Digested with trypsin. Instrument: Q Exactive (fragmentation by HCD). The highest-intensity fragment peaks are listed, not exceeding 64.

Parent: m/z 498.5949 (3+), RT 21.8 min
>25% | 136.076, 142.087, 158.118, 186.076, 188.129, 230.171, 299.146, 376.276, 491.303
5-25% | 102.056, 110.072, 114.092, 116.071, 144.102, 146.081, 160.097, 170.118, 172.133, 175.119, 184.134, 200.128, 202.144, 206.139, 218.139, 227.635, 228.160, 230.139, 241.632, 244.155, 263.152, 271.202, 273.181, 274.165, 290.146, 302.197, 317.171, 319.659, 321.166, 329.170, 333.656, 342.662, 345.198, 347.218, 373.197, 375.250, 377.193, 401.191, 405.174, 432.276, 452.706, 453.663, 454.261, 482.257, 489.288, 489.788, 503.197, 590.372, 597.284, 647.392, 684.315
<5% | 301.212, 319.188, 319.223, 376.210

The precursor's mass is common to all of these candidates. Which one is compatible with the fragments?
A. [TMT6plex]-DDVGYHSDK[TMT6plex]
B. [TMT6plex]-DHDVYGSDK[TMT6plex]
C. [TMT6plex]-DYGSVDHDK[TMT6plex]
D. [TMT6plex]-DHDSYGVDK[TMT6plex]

[TMT6plex]-DHDSYGVDK[TMT6plex], listed as D. The b and y ions that match come to 3 for A, 7 for B, 3 for C and 12 for D.

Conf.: very strong
Matched peaks: 376.276 -> y1 +K[TMT6plex], 491.303 -> y2 +D, 590.372 -> y3 +V, 647.392 -> y4 +G, 345.198 -> b1 +[TMT6plex]-D, 482.257 -> b2 +H, 241.632 -> b2++, 597.284 -> b3 +D, 299.146 -> b3++, 684.315 -> b4 +S, 342.662 -> b4++, 452.706 -> b6++ +YG, 333.656 -> b4-H2O++, 454.261 -> a2, 110.072 -> imm H, 136.076 -> imm Y, 230.171 -> whole tag